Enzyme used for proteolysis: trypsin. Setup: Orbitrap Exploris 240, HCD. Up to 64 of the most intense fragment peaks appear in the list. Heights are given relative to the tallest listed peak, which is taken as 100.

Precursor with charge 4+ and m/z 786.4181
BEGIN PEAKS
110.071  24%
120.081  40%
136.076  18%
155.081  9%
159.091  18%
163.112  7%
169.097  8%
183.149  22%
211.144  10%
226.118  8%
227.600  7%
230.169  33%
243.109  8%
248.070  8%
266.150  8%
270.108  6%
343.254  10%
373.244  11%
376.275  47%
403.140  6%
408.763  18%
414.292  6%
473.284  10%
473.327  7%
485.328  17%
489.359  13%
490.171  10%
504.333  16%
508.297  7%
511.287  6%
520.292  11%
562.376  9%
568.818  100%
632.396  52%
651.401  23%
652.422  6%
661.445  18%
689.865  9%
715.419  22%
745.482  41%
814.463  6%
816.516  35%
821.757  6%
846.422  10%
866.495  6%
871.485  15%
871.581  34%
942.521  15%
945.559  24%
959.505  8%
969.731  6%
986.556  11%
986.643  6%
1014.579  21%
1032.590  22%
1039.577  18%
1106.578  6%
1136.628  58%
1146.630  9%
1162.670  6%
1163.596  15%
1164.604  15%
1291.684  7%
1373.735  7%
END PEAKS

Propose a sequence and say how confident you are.
[+229.1629]-IAAFIAESMQSC[+57.0215]GGQIIPPAGYFQK[+229.1629]
Confidence: 0.99

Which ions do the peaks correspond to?
376.275 y1, 504.333 y2, 651.401 y3, 814.463 y4, 871.485 y5, 942.521 y6, 1039.577 y7, 520.292 y7^2, 1136.628 y8, 568.818 y8^2, 343.254 b1, 414.292 b2, 485.328 b3, 632.396 b4, 745.482 b5, 816.516 b6, 945.559 b7, 1032.590 b8, 1291.684 b10, 1014.579 b8-H2O, 169.097 internal PA, 183.149 internal IP-CO, 211.144 internal IP, 226.118 internal PAG, 243.109 internal GGQ, 248.070 internal SC[+57.0215], 266.150 internal PPA, 403.140 internal C[+57.0215]GGQ, 120.081 imm(F), 136.076 imm(Y), 230.169 tag ion
Apparently also in the isolation window: [+229.1629]-VMQEEIFGPILPIVSVK[+229.1629], charge 3, m/z 786.47; its peaks: 562.376 y3, 661.445 y4, 846.422 b5, 871.581 y6, 959.505 b6, 1106.578 b7, 1163.596 b8, 1373.735 b10